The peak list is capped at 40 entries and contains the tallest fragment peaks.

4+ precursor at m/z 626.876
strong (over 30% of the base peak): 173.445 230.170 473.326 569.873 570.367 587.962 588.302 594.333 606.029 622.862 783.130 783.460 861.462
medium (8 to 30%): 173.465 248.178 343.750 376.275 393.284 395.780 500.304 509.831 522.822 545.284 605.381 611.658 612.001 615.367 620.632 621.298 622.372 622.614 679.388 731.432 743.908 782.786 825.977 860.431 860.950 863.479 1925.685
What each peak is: y1 +K[TMT6plex] (376.275), y2 +P (473.326), y5²⁺ +STK[TMT6plex] (509.831), b2²⁺ +[TMT6plex]-K[TMT6plex]V (343.750), b3²⁺ +V (393.284), b6²⁺ +GSD (522.822), b8²⁺ +NA (615.367), b9²⁺ +Q (679.388), b10²⁺ +E (743.908), precursor-H2O⁴⁺ (622.372), precursor-NH3⁴⁺ (622.614), tag ion (230.170), precursor-NH3⁴⁺ iso1 (622.862)
Proposed sequence: [TMT6plex]-K[TMT6plex]VVGSDNAQESTK[TMT6plex]PK[TMT6plex] (secure)
Molecular formula: C98[13C]16H194N24[15N]4O33 | Residues the ladder does not order: K1-V2, G4-D6, N7-A8, S11-K13

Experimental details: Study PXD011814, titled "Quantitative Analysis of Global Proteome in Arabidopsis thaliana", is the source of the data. In terms of species, the sample is from Arabidopsis thaliana. Conditions of this sample: material: seedling. Digest: trypsin. Peptides were fragmented with HCD and the spectra were recorded on Q Exactive.